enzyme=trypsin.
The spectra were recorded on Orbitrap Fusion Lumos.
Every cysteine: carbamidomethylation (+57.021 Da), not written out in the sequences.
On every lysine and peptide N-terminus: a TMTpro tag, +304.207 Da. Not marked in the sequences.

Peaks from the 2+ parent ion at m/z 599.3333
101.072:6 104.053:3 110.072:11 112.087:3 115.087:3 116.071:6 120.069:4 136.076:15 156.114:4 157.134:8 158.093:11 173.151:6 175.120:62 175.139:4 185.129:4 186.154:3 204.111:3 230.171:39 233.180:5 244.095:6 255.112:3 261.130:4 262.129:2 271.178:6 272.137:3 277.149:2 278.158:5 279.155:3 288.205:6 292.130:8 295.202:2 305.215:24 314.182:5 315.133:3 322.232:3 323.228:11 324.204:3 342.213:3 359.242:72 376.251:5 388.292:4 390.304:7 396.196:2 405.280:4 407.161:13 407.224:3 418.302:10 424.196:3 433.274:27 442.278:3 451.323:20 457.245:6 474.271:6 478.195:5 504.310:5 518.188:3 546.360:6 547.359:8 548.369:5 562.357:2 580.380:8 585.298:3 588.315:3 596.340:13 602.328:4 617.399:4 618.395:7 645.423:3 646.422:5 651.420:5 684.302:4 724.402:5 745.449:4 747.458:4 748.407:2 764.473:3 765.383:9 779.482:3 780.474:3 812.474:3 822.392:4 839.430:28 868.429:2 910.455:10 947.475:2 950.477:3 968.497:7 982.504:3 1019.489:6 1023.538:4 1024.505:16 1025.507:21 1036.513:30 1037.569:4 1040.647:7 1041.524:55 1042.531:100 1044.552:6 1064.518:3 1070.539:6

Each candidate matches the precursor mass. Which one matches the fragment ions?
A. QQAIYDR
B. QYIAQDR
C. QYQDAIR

Best fit: C
Matched b and y ions by option: 5 for A, 6 for B and 12 for C.

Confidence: confident, 99%
Peak identities: 101.072 -> immonium Q, 112.087 -> immonium R-NH3, 136.076 -> immonium Y, 158.093 -> y1-NH3, 175.120 -> y1, 271.178 -> y2-NH3, 288.205 -> y2, 305.215 -> whole tag, 315.133 -> internal QDA, 342.213 -> y3-NH3, 359.242 -> y3, 405.280 -> a1, 407.161 -> internal YQD, 433.274 -> b1, 457.245 -> y4-NH3, 474.271 -> y4, 478.195 -> internal YQDA, 585.298 -> y5-NH3, 596.340 -> b2, 602.328 -> y5, 724.402 -> b3, 765.383 -> y6, 822.392 -> b4-NH3, 839.430 -> b4, 910.455 -> b5, 1023.538 -> b6